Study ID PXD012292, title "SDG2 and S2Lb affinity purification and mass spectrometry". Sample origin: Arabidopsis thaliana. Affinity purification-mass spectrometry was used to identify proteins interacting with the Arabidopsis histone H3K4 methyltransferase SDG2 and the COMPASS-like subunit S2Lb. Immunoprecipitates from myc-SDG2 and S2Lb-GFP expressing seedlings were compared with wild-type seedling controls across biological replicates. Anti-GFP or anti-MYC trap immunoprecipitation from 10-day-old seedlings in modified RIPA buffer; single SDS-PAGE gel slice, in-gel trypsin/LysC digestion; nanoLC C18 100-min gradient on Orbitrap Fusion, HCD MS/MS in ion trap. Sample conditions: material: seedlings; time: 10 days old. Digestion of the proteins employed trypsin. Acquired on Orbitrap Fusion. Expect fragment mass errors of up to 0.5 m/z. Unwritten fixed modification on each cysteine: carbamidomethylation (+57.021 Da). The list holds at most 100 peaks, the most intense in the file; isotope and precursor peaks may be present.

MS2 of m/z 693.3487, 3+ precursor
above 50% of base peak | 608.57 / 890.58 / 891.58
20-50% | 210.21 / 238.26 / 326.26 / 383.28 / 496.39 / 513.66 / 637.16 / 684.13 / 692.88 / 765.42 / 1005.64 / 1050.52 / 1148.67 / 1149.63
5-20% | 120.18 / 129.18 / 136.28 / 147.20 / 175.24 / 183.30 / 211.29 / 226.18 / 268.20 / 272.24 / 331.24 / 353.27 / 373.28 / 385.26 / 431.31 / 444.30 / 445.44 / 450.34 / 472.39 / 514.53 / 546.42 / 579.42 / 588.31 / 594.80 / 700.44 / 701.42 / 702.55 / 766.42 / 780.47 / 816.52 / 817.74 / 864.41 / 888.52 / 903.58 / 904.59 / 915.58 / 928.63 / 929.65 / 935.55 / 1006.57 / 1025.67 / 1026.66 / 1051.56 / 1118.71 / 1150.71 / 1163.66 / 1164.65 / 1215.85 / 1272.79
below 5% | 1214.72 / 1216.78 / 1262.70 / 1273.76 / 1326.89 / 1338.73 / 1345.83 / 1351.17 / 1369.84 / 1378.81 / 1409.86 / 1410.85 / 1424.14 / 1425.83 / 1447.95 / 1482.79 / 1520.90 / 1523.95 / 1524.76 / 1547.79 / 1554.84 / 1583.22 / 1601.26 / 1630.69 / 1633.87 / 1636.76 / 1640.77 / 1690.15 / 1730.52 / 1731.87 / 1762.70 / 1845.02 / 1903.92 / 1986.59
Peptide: TTQIPQFVIDAVDAETSDK
Estimated confidence: firm
Calculated mass: 2077.0215 Da
Share of listed intensity explained: 24%
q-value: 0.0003
Precursor neutral mass: 2077.024 Da
Order taken from the database: T1-Q3, P5-Q6, D13-A14, T16-D18
Peak assignments: 147.20 y1 +K, 450.34 y4 +TSD, 579.42 y5 +E, 765.42 y7 +DA, 383.28 y7++, 864.41 y8 +V, 935.55 y9 +A, 1050.52 y10 +D, 1163.66 y11 +I, 1262.70 y12 +V, 1409.86 y13 +F, 331.24 b3 +TTQ, 444.30 b4 +I, 816.52 b7 +PQF, 915.58 b8 +V, 1214.72 b11 +IDA, 129.18 y1-H2O, 175.24 a2 or y3++, 120.18 imm. F, 766.42 y7 M+1, 1051.56 y10 M+1, 1164.65 y11 M+1